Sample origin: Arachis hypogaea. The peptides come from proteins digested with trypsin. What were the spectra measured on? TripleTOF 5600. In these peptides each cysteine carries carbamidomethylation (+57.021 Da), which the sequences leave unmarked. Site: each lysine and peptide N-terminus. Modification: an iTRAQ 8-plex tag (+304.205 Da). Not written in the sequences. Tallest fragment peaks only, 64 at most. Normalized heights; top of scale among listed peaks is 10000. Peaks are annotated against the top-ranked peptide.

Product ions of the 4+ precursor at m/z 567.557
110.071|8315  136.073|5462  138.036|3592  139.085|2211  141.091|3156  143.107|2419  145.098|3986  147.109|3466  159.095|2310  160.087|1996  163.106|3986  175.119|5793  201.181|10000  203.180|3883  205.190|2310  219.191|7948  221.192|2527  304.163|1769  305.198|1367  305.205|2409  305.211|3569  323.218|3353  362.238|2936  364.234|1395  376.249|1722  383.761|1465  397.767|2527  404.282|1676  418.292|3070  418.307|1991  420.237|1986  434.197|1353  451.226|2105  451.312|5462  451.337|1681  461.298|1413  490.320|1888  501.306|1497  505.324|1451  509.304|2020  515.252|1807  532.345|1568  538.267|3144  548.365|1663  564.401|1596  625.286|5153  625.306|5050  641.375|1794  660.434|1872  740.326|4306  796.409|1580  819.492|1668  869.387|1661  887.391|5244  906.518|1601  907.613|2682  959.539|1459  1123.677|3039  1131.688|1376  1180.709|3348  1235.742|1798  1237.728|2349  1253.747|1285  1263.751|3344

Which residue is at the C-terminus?
The residue is arginine (R).

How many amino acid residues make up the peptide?
Number of residues: 15.

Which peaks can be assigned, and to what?
175.119 (y1); 304.163 (y2); 451.226 (y3); 538.267 (y4); 625.286 (y5); 740.326 (y6); 887.391 (y7); 362.238 (b1); 397.767 (b2^2); 907.613 (b3); 1123.677 (b5); 1180.709 (b6); 641.375 (b7^2); 434.197 (y3-NH3); 869.387 (y7-H2O); 1263.751 (b7-H2O); 305.211 (tag ion)

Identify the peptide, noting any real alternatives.
GKLTDGTVFDSSFER, probability 0.99

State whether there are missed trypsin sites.
The count is 1, after K2.

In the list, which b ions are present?
b1, b2, b3, b5, b6 and b7.

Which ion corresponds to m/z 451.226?
Peak at m/z 451.226, assigned y3: the last 3 residues (FER), charge 1+.